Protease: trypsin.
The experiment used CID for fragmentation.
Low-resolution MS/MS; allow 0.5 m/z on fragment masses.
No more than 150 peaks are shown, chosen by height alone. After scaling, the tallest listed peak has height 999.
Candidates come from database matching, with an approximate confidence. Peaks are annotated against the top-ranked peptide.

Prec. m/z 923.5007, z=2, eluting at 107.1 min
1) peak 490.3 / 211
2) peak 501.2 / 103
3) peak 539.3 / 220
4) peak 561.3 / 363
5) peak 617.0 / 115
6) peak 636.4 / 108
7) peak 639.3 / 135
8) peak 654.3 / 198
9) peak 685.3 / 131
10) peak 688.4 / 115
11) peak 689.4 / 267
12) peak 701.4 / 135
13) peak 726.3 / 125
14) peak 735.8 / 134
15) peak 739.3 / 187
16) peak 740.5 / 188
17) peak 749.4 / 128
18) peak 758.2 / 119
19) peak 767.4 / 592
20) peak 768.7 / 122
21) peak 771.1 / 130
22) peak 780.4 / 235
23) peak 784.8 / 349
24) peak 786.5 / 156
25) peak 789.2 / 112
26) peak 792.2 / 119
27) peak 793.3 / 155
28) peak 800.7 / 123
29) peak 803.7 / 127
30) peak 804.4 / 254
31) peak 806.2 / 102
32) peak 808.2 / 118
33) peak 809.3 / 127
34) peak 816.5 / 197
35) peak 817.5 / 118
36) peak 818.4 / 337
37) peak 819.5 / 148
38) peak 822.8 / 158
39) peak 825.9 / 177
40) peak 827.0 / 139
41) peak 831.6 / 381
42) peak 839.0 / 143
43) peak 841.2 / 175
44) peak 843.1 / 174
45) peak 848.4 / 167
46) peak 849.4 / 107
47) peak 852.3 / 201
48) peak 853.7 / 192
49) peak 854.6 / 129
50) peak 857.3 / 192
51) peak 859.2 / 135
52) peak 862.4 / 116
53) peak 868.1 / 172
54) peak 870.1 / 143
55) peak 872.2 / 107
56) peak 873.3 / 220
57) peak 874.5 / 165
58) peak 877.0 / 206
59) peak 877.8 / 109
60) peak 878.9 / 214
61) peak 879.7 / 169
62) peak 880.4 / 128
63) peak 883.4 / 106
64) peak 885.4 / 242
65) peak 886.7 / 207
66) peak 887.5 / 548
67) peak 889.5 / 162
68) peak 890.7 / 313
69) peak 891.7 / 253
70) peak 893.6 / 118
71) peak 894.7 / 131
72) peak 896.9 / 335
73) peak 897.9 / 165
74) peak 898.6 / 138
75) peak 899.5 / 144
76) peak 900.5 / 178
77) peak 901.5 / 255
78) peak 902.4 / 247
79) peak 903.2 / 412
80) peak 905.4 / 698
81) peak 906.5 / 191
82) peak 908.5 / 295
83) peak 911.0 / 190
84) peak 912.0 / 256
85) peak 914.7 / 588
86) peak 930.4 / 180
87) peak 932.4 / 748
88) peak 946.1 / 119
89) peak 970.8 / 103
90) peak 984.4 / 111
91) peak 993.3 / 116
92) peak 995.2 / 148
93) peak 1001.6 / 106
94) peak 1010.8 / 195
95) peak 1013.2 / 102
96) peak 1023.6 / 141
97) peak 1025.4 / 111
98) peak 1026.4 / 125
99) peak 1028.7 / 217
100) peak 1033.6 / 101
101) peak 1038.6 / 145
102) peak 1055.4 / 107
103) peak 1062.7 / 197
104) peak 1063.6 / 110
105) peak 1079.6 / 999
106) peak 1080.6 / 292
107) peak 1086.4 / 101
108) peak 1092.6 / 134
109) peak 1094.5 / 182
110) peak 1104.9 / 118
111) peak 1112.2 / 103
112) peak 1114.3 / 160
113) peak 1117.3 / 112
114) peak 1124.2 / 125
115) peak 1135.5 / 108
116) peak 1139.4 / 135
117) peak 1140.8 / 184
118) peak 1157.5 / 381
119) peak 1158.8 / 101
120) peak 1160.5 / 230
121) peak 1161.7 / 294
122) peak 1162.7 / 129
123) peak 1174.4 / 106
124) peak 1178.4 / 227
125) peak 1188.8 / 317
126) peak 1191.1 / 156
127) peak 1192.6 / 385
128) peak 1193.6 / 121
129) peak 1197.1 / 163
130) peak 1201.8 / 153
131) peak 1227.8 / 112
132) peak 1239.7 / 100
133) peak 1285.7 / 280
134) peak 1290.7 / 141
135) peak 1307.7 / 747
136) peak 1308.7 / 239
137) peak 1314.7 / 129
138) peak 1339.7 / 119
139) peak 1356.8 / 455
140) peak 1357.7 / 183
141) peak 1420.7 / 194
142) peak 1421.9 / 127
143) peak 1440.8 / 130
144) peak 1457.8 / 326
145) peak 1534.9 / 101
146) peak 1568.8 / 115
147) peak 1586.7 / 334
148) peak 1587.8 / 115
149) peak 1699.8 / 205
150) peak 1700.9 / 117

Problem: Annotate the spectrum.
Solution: y4 490.3, b5 539.3, y5 561.3, b6-H2O 636.4, b6 654.3, y6 689.4, b7-H2O 749.4, b7 767.4, y7 818.4, y7 M+1 819.5, y14^2+ 831.6, precursor-H2O^2+ 914.7, y8 932.4, b9 1028.7, y9 1079.6, y9 M+1 1080.6, b10 1157.5, y10 1192.6, y10 M+1 1193.6, b11 1285.7, y11 1307.7, y11 M+1 1308.7, b12 1356.8, b12 M+1 1357.7, y12 1420.7, b13 1457.8, b14-H2O 1568.8, b14 1586.7, b14 M+1 1587.8, b15 1699.8, b15 M+1 1700.9

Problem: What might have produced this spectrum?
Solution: ALQILDLFNEQATELK
Est. probability: 0.99

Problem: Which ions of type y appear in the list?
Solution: y4, y5, y6, y7, y8, y9, y10, y11, y12 and y14.

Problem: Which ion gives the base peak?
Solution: m/z: 1079.6 | Ion: y9 | Description: the last 9 residues (FNEQATELK), charge 1+

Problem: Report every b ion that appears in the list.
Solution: b5, b6, b7, b9, b10, b11, b12, b13, b14 and b15.